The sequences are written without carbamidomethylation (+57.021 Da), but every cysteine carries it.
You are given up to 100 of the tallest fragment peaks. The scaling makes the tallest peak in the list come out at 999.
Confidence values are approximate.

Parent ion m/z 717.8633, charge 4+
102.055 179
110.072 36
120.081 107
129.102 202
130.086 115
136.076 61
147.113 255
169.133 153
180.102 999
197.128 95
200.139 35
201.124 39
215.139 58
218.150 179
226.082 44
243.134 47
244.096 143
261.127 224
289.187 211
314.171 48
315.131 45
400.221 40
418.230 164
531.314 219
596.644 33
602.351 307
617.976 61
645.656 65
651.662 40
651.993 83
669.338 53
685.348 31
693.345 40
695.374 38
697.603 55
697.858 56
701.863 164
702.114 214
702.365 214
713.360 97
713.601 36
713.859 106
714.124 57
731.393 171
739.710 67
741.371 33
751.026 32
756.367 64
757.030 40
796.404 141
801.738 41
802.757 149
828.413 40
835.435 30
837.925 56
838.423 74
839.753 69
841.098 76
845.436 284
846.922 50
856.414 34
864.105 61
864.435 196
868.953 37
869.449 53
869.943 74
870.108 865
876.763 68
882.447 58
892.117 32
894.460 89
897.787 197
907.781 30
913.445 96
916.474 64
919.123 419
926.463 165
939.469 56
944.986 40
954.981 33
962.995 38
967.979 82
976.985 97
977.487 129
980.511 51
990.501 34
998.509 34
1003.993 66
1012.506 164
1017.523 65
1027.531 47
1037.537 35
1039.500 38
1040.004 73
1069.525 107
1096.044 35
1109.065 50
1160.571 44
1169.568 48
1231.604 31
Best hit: LM(+15.99)SDNGVRVQRFFVADTANEALEAAK
Certainty: firm
Other possibilities: none in contention
Chemical formula: C123H198N36O41S
Calculated monoisotopic mass: 2867.4236 Da
Precursor error: +0.2 ppm
Source protein: Succinate--CoA ligase [GDP-forming] subunit beta, mitochondrial (SUCLG2, Q96I99)
Residues: 48-73
Species: Homo sapiens
Precursor neutral mass: 2867.424 Da
Matched peaks:
m/z 870.108: y24+++
m/z 919.123: y25+++
m/z 602.351: y6
m/z 845.436: y8
m/z 147.113: y1
m/z 261.127: b2
m/z 531.314: y5
m/z 702.365: precursor-CH4SO++++ 13C2
m/z 702.114: precursor-CH4SO++++ 13C
m/z 289.187: y3
m/z 129.102: y1-H2O
m/z 102.055: imm E
m/z 218.150: y2
m/z 731.393: y7
m/z 926.463: b16++
m/z 701.863: precursor-CH4SO++++
m/z 418.230: y4
m/z 1012.506: b18++
m/z 802.757: y22+++
m/z 977.487: b17++ 13C
m/z 130.086: y1-NH3
m/z 120.081: imm F
m/z 1069.525: b19++
m/z 713.360: b19+++
m/z 976.985: b17++
m/z 197.128: b2-CH4SO
m/z 651.993: b17+++ 13C
m/z 967.979: b17-H2O++
m/z 841.098: y23+++
m/z 869.943: b15++ 13C2
m/z 1003.993: b18-NH3++
m/z 1017.523: y10
m/z 756.367: b20+++
m/z 916.474: y9
m/z 617.976: b16+++
m/z 215.139: internal LE-CO
m/z 869.449: b15++ 13C
m/z 1169.568: b21++
m/z 314.171: internal EAL
m/z 243.134: internal LE
m/z 315.131: internal ANE
m/z 1160.571: b21-H2O++
m/z 400.221: y4-H2O
m/z 651.662: b17+++
m/z 828.413: y8-NH3
m/z 201.124: y2-NH3
m/z 868.953: b15++
m/z 713.601: precursor-NH3++++
m/z 200.139: y2-H2O

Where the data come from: The sample derives from Homo sapiens. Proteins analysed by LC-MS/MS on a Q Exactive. Conditions of this sample: method: Q Exactive, LC-MS/MS. The digest was prepared with trypsin. The technique used to fragment the peptides was HCD.